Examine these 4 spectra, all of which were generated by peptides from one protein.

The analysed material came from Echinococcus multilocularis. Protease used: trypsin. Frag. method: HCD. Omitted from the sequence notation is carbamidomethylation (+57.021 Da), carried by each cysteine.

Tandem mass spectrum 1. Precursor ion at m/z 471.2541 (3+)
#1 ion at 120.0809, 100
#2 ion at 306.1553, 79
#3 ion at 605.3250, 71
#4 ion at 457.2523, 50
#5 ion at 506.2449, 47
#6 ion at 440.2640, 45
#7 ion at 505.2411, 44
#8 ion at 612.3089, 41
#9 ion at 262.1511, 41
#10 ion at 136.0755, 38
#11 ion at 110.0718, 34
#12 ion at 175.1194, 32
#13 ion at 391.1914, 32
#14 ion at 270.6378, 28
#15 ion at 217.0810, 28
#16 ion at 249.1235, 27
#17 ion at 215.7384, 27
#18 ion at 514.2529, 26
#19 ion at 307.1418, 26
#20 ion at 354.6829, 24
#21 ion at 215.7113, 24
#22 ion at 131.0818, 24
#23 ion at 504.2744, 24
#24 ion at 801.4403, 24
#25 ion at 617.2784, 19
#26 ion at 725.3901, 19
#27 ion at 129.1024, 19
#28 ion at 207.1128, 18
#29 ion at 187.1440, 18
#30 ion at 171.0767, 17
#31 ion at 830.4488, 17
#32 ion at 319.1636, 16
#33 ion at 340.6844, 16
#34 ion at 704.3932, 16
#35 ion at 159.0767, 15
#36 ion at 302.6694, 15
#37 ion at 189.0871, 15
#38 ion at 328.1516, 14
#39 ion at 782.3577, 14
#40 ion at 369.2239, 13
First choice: APHHAPPVTLESR, near certain, 99%
Annotated peaks: y1 175.12 | y2 262.15 | y3 391.19 | y4 504.27 | y5 605.33 | y6 704.39 | y7 801.44 | b3 306.16 | b5 514.25 | b7 2+ 354.68 | imm. H 110.07

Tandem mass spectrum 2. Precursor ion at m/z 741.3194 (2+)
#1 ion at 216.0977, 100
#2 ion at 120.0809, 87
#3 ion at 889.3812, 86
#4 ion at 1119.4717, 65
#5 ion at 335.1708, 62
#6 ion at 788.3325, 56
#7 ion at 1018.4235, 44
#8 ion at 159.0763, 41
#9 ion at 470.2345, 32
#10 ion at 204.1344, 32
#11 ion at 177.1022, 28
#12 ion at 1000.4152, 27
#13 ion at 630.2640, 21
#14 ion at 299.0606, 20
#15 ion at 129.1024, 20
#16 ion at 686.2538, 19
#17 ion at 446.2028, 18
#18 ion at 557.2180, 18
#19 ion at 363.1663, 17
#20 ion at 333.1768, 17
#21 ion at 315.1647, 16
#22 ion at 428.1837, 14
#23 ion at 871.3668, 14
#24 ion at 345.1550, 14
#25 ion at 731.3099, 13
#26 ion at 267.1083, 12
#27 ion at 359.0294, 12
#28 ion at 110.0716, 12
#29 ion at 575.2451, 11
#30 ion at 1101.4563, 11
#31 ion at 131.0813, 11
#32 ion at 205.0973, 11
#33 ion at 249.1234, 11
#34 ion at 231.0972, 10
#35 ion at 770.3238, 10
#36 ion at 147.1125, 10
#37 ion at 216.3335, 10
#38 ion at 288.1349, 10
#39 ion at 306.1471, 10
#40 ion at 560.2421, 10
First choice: TGGFTETGTCHEGK, near certain, 99%
Annotated peaks: y1 147.11 | y2 204.13 | y3 333.18 | y4 470.23 | y5 630.26 | y6 731.31 | y7 788.33 | y8 889.38 | y9 1018.42 | y10 1119.47 | y10 2+ 560.24 | b2 159.08 | b3 216.10 | b4 363.17 | y1-H2O 129.10 | y3-H2O 315.16 | y7-H2O 770.32 | y8-H2O 871.37 | y9-H2O 1000.42 | y10-H2O 1101.46 | b4-H2O 345.16 | b5-H2O 446.20 | a2 131.08 | a4 335.17 | internal-GF-CO 177.10 | internal-GF 205.10 | internal-TE 231.10 | internal-FT 249.12 | internal-HE 267.11 | internal-GFT-H2O 288.13 | internal-GFT 306.15 | imm. H 110.07 | imm. F 120.08

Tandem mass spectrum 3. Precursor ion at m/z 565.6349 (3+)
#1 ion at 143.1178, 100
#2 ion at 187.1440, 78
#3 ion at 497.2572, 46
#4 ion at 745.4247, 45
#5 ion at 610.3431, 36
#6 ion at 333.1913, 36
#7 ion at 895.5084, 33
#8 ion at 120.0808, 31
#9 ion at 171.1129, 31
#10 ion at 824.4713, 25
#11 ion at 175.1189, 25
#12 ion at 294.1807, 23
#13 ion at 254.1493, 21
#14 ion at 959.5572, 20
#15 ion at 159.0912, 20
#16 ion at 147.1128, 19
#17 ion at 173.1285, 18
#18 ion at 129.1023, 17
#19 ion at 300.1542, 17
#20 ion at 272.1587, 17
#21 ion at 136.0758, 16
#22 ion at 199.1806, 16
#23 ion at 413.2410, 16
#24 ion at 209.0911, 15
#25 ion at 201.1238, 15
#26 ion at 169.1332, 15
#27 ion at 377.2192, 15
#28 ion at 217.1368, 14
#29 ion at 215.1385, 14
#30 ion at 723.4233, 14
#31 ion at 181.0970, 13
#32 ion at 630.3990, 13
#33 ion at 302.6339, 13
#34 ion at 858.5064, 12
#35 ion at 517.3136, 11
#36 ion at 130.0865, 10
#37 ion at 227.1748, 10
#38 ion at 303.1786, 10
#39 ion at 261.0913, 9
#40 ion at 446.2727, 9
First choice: EPLMESIATLIGHQR, near certain, 99%
Annotated peaks: y1 175.12 | y2 303.18 | y4 497.26 | y5 610.34 | y6 723.42 | y7 824.47 | y8 895.51 | b2-H2O 209.09 | internal-SIA-H2O 254.15 | internal-SIA 272.16

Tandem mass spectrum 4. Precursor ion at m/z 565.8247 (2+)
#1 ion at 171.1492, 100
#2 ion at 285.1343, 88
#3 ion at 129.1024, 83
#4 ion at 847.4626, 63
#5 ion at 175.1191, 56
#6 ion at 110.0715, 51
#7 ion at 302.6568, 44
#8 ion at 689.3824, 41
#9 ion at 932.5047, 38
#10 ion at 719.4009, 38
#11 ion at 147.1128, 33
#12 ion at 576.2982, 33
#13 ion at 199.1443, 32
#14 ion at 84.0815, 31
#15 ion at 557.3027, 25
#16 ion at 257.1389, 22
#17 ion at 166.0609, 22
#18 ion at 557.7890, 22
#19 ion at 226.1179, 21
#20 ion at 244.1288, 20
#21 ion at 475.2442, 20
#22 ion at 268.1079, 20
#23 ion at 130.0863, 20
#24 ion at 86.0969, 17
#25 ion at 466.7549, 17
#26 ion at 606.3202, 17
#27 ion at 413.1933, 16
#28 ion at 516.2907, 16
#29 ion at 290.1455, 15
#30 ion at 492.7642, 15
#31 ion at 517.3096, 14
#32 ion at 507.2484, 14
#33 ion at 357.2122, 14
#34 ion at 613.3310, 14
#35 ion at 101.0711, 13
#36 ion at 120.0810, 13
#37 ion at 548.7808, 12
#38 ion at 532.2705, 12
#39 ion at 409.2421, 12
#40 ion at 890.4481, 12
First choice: VVDKLSDQVK, near certain, 99%
Annotated peaks: y1 147.11 | y5 576.30 | y6 689.38 | y7 2+ 409.24 | y8 932.50 | y8 2+ 466.75 | y9 2+ 516.29 | b2 199.14 | y1-H2O 129.10 | y1-NH3 130.09 | y3-NH3 357.21 | a2 171.15 | imm. K-NH3 84.08 | imm. L/I 86.10 | imm. Q 101.07

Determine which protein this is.
Coronin (EmuJ_001056750, A0A068YDK1).

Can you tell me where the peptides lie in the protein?
EPLMESIATLIGHQR (117-131), TGGFTETGTCHEGK (203-216), APHHAPPVTLESR (421-433), VVDKLSDQVK (463-472).

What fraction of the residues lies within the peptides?
They cover 10% of the protein, 52 of its 506 residues.